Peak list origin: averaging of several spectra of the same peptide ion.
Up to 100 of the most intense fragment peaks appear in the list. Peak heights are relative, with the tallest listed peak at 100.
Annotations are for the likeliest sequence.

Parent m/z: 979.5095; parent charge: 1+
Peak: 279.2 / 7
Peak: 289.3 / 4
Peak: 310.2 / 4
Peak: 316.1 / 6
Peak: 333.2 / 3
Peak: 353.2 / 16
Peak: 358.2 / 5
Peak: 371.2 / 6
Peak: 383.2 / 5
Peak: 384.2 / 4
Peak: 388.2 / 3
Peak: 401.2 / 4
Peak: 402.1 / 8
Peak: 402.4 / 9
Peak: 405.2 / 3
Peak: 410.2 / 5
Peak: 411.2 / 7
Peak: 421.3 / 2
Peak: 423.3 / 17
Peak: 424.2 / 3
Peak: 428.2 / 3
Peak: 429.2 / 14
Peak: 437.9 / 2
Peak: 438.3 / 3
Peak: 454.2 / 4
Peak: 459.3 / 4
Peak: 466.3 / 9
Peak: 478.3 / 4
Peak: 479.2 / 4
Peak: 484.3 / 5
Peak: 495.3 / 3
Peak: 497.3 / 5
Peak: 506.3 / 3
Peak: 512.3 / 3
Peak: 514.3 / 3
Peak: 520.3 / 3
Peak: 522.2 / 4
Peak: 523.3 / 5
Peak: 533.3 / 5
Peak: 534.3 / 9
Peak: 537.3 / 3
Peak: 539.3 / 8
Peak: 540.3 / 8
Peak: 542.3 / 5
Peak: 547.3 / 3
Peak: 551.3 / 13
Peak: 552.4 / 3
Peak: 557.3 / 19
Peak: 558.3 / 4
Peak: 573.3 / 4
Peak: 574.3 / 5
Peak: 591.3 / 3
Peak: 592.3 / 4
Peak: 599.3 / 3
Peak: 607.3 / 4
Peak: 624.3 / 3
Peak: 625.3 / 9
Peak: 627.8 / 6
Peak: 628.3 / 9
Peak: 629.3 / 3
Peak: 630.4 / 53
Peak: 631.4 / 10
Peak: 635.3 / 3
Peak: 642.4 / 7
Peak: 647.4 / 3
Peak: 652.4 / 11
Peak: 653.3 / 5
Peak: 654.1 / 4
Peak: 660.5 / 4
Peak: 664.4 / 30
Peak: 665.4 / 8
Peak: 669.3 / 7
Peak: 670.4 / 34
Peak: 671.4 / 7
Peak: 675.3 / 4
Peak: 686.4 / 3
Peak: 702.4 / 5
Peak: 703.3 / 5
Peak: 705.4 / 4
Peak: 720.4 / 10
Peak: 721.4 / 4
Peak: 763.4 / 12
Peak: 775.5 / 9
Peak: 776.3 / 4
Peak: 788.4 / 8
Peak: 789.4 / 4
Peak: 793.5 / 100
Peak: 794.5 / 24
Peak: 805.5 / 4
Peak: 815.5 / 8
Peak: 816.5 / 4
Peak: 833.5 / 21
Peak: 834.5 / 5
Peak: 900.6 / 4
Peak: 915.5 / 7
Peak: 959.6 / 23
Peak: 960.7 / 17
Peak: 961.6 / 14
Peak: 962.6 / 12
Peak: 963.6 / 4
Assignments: 423.3 [y3], 424.2 [y3 isotope], 429.2 [b4], 534.3 [y4-NH3], 551.3 [y4], 552.4 [y4 isotope], 557.3 [b5], 558.3 [b5 isotope], 652.4 [b6-H2O], 653.3 [b6-H2O isotope], 664.4 [y5], 665.4 [y5 isotope], 670.4 [b6], 671.4 [b6 isotope], 775.5 [y6-H2O], 793.5 [y6], 794.5 [y6 isotope], 815.5 [b7-H2O], 816.5 [b7-H2O isotope], 833.5 [b7], 834.5 [b7 isotope]
Likeliest peptide: ADEIQIYK, 99%
Modified residues: none
Chemical formula: C44H70N10O15
Intensity explained: 42%
Source protein: Glutamine synthetase (glnA, P0A9C5)
Location: 233-240
Protein's organism: Escherichia coli
Order taken from the database: A1-D2

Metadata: Origin (species): Escherichia coli. Fragmentation = CID. Fragment masses are of low resolution, good to about 0.5 m/z.